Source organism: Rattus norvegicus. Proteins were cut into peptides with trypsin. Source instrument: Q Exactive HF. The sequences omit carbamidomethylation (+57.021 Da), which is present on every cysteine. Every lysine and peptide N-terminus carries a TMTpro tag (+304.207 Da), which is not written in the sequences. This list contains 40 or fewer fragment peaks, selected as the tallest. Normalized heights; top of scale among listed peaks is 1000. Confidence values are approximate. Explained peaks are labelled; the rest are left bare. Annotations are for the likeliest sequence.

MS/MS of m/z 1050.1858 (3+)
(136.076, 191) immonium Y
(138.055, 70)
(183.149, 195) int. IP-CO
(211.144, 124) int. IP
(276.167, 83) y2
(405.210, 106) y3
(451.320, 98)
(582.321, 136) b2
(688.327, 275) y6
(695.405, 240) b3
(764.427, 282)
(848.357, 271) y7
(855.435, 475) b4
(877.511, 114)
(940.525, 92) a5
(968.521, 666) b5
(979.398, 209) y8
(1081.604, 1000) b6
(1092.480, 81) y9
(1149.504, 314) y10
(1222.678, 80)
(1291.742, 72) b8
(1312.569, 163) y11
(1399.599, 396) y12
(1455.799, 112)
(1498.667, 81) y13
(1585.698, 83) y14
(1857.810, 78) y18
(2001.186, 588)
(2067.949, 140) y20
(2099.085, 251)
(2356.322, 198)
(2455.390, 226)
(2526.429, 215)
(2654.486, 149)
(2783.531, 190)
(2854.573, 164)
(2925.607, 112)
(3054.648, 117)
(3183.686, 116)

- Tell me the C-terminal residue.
  R = arginine.

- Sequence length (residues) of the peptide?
  Number of residues: 26.

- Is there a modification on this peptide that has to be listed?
  No, there is none to report.

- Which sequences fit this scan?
  1. YNLCIIPIGGGTSVSYGLMCPADETR	high, 99%

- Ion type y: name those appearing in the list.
  y2, y3, y6, y7, y8, y9, y10, y11, y12, y13, y14, y18 and y20.